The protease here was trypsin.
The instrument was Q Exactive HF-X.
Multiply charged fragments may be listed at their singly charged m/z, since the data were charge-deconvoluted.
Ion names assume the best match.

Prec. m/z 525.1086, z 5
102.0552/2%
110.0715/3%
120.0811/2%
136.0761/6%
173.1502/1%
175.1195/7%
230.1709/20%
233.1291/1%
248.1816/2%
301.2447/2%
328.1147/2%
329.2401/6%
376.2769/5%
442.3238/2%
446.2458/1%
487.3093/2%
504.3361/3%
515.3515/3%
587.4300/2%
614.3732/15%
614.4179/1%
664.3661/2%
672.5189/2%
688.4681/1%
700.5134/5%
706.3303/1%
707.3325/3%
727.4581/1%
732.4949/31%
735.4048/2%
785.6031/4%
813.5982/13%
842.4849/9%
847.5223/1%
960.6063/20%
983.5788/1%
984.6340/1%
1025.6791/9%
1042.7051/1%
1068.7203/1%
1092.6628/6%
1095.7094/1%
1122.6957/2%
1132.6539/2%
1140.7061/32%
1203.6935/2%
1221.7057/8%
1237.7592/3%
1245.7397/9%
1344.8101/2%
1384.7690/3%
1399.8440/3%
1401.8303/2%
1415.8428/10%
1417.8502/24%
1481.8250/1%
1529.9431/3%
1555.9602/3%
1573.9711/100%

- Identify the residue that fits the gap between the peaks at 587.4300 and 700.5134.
  They sit 113.0834 apart, and that matches leucine or isoleucine (L/I) (residue mass 113.0841).

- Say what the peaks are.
  376.2769 y1 +K[TMT6plex] | 504.3361 y2 +Q | 664.3661 y3 +C[Carbamidomethyl] | 735.4048 y4 +A | 1092.6628 y5 +K[TMT6plex] | 1221.7057 y6 +E | 1384.7690 y7 +Y | 1481.8250 y8 +P | 587.4300 b1 +[TMT6plex]-K[TMT6plex] | 700.5134 b2 +L | 813.5982 b3 +L | 1025.6791 b5 +PD | 1140.7061 b6 +D | 1237.7592 b7 +P | 487.3093 y2-NH3 | 1203.6935 y6-H2O | 1122.6957 b6-H2O | 672.5189 a2 | 785.6031 a3 | 328.1147 int PDD | 102.0552 imm(E) | 136.0761 imm(Y) | 230.1709 intact tag

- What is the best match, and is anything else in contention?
  [TMT6plex]-K[TMT6plex]LLPDDPYEK[TMT6plex]AC[Carbamidomethyl]QK[TMT6plex] (0.99)

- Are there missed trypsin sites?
  Total missed: 2 (after K1 and K10).

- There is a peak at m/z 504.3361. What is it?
  m/z 504.3361 is y2: the last 2 residues (QK), charge 1+.